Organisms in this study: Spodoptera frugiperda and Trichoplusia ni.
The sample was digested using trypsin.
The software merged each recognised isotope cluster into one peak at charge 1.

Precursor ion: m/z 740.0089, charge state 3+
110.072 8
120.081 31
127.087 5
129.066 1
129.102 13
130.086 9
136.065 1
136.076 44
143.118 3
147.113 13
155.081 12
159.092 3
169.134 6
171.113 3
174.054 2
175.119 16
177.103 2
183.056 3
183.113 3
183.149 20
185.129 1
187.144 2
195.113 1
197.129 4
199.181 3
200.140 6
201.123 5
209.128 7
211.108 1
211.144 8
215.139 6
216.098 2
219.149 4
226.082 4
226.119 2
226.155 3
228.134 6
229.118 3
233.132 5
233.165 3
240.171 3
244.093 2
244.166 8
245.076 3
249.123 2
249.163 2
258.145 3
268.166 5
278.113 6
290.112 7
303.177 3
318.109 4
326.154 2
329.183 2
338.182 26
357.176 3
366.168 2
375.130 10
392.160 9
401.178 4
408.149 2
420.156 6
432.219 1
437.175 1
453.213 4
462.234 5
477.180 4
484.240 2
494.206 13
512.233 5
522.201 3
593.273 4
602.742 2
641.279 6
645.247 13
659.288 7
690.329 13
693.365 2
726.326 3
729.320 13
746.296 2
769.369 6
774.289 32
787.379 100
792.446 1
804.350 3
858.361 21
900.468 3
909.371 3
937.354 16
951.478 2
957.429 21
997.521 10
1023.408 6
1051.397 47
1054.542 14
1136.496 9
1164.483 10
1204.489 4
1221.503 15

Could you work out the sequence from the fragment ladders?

Neutral precursor mass: 2217.005 Da, from m/z 740.0089 at charge 3+.

With water plus a proton (19.018) as the starting point, the y ladder from the C-terminus reads:
y1 147.113: +128.095 = K
y3 462.234: +315.121 = a gap that could be E + W
y4 593.273: +131.039 = M
y5 690.329: +97.056 = P
y6 787.379: +97.050 = P
y7 900.468: +113.089 = L/I
y8 997.521: +97.053 = P
y9 1054.542: +57.021 = G
Difference between MH+ and the last y ion: 1163.47 = a gap (residues unknown)

b series, read from the N-terminus, starting from a proton (1.007):
b? 401.178: +400.171 = a gap (residues unknown)
b? 645.247: +244.069 = a gap that could be D + E, or M(+15.99) + P
b? 774.289: +129.042 = E
b? 937.354: +163.065 = Y
b? 1051.397: +114.043 = N
b? 1164.483: +113.086 = L/I
b? 1221.503: +57.020 = G

Result: (400.171 Da)(244.069 Da)EYNLGPLPPM(315.121 Da)K, incomplete where a mass is shown. Leu and Ile weigh the same, so both are written L.

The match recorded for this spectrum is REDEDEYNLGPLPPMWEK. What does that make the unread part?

400.171 = RED (calculated 400.171)
244.069 = ED (calculated 244.070)
315.121 = WE (calculated 315.122)
The peptide's calculated mass is 2217.005 Da.

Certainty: high, 99%
Marked peaks: 127.09 internal GP-CO | 129.10 y1-H2O | 130.09 y1-NH3 | 136.08 Y immonium | 143.12 internal LG-CO | 147.11 y1 | 155.08 internal GP | 159.09 W immonium | 171.11 internal LG | 183.15 internal PL-CO | 195.11 internal PP | 200.14 internal NL-CO | 211.14 internal PL | 228.13 internal NL | 245.08 internal ED | 258.15 y2-H2O | 268.17 internal LGP | 278.11 internal YN | 326.15 internal PPM | 401.18 b3 | 462.23 y3 | 512.23 internal PPMW | 593.27 y4 | 602.74 b10-NH3^2 | 641.28 internal PPMWE | 645.25 b5 | 690.33 y5 | 746.30 a6 | 769.37 y6-H2O | 774.29 b6 | 787.38 y6 | 900.47 y7 | 937.35 b7 | 997.52 y8 | 1023.41 a8 | 1051.40 b8 | 1054.54 y9 | 1164.48 b9 | 1204.49 b10-NH3 | 1221.50 b10